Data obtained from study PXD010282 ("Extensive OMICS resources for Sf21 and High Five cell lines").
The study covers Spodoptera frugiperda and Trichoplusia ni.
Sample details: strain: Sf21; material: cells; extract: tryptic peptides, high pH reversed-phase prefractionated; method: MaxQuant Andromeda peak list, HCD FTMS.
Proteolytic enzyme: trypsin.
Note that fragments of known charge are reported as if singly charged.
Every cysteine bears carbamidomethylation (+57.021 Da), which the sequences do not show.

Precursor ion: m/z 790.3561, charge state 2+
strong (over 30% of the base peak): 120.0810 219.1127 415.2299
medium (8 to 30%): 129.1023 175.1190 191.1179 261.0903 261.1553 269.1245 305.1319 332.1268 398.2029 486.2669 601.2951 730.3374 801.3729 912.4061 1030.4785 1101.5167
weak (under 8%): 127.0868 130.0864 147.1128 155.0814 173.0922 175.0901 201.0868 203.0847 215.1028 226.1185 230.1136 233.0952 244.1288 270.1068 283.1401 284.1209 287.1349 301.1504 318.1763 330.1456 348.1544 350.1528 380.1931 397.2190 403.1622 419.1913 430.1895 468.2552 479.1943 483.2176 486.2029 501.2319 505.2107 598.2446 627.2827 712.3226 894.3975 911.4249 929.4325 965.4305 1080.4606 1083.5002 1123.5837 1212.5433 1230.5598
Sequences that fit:
- FAMEATQAEDAPGNK	firm, 99%
Modifications: none; Molecular formula: C66H102N18O25S; Theoretical neutral mass: 1578.6984 Da; Intensity explained: 84%; Bond coverage: 13 of 14; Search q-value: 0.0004; Observed mass: 1578.698 Da; Stretches of unproven order: F1-A2
Interpreted peaks: 120.0810 imm(F), 127.0868 internal PG-CO, 129.1023 y1-H2O, 130.0864 y1-NH3, 147.1128 y1, 155.0814 internal PG, 173.0922 internal AT, 175.0901 internal AM-CO, 191.1179 a2, 201.0868 internal EA, 203.0847 internal AM, 219.1127 b2, 226.1185 internal APG, 230.1136 internal TQ, 233.0952 internal ME-CO, 244.1288 y2-NH3, 261.0903 internal ME, 261.1553 y2, 269.1245 internal PGN, 301.1504 y3-NH3, 318.1763 y3, 332.1268 internal AME, 350.1528 b3, 397.2190 y4-H2O, 398.2029 y4-NH3, 403.1622 internal AMEA, 415.2299 y4, 430.1895 internal EATQ, 479.1943 b4, 486.2669 y5, 601.2951 y6, 712.3226 y7-H2O, 730.3374 y7, 801.3729 y8, 911.4249 y9-H2O, 912.4061 y9-NH3, 929.4325 y9, 1030.4785 y10, 1083.5002 y11-H2O, 1101.5167 y11, 1212.5433 y12-H2O, 1230.5598 y12